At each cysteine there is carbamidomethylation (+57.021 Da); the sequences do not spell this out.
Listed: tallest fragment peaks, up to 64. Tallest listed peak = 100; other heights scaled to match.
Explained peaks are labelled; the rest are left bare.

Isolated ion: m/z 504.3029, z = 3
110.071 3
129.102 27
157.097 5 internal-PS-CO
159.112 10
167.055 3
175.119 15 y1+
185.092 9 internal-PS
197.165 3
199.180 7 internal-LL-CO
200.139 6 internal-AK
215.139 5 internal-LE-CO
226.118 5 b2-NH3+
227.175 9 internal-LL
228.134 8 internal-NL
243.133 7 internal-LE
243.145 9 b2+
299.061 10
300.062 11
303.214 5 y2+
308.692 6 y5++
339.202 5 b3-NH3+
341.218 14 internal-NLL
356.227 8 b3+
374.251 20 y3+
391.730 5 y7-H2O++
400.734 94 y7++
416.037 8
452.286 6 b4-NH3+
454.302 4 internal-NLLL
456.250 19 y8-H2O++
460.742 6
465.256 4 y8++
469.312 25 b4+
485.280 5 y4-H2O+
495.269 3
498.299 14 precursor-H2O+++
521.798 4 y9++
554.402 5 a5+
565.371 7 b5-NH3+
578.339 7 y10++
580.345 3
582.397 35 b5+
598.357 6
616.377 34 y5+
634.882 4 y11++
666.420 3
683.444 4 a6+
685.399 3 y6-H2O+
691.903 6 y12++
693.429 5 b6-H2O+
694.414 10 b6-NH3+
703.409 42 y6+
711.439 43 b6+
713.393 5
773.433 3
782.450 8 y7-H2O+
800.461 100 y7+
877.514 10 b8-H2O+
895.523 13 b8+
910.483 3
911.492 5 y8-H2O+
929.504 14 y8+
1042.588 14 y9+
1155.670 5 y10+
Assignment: KNLLLEPSLEAKR
Probability: 99%
Calculated monoisotopic mass: 1509.8879 Da
Precursor error: -0.7 ppm
Explained intensity: 86%
Bonds covered: 11 of 12
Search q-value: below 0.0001
Protein: Vacuolar protein sorting-associated protein 37A (VPS37A, Q8NEZ2)
Residues: 282-294
Organism: Homo sapiens
Stretches of unproven order: L9-E10

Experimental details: Organism: Homo sapiens. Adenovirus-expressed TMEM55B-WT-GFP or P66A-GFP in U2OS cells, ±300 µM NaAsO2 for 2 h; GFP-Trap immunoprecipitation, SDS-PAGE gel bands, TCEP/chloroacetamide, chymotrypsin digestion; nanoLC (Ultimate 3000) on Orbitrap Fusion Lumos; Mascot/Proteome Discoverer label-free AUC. Sample conditions: strain: U2OS; material: cells; genotype: overexpression of TMEM55B-GFP; extract: GFP immunoprecipitation, gel bands. Data were collected with HCD fragmentation on Orbitrap Fusion Lumos.